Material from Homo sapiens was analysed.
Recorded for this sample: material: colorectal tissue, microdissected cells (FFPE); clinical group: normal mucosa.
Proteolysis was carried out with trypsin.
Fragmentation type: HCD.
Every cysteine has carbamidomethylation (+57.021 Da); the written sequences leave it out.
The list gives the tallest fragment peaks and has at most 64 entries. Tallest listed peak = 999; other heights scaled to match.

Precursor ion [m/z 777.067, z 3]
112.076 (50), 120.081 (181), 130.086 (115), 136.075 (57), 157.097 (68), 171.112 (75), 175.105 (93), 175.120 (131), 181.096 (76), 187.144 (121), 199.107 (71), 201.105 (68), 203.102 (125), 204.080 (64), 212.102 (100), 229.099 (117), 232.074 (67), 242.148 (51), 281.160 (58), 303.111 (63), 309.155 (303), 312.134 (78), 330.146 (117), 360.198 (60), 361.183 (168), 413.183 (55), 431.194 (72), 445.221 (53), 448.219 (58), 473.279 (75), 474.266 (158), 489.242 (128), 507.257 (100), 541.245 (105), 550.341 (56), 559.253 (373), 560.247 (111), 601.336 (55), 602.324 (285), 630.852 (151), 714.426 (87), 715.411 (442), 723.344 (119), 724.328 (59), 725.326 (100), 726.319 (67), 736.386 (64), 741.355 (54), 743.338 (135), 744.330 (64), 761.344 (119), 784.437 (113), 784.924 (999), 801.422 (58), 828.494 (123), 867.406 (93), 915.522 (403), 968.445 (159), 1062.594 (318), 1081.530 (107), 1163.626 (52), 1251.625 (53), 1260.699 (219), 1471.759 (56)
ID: TTPMTTQPPNPTFSLLQIGQ[Deamidated]R
P(correct): 95%
Could also be: none close
Elemental formula: C102H165N27O33S; Calculated monoisotopic mass: 2328.1784 Da; Matched intensity: 70%; Cleavages seen: 14 of 20; Source protein: Calcium-activated chloride channel regulator 1 (CLCA1, A8K7I4); Protein positions: 285-305; Residues the ladder does not order: P3-M4, T5-Q7, P9-N10, G19-Q20
Fragment matches: immonium F = 120.081; int. IG = 171.112; a2 = 175.105; y1 = 175.120; y3^2 = 181.096; int. TP = 199.107; int. PM-28 = 201.105; b2 = 203.102; int. PN = 212.102; int. PM = 229.099; int. LQ = 242.148; int. PPN = 309.155; int. TPM-18 = 312.134; int. TPM = 330.146; y3 = 361.183; b4-18 = 413.183; b4 = 431.194; y4 = 474.266; int. PPNPT = 507.257; int. PMTTQ = 559.253; y5 = 602.324; y11^2 = 630.852; y6 = 715.411; y13^2 = 736.386; b7-18 = 743.338; b7-17 = 744.330; b7 = 761.344; y14^2 = 784.924; y7 = 828.494; y8 = 915.522; y9 = 1062.594; y10 = 1163.626; y11 = 1260.699